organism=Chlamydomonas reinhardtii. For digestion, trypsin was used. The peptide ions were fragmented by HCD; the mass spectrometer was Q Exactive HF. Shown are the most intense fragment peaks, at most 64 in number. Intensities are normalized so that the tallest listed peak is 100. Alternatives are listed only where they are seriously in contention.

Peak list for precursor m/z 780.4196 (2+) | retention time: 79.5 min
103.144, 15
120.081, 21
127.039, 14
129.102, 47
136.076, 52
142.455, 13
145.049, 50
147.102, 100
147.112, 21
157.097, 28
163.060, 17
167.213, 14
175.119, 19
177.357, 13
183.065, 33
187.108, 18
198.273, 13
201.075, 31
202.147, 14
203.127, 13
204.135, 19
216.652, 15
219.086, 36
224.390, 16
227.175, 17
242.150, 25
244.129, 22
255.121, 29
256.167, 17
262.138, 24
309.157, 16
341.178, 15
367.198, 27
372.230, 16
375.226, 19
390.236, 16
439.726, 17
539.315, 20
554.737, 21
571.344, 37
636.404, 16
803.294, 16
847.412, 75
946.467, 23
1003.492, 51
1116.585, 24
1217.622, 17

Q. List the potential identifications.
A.
1. VGVSTLGVGAQSEIDK, 99%

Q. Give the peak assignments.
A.
  147.112 y1 +K
  262.138 y2 +D
  375.226 y3 +I
  847.412 y8
  946.467 y9 +V
  1003.492 y10 +G
  1116.585 y11 +L
  1217.622 y12 +T
  157.097 b2 +VG
  256.167 b3 +V
  244.129 y2-H2O
  539.315 b6-H2O
  129.102 a2

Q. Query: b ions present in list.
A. b2 and b3.

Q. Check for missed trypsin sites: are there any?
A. It has none.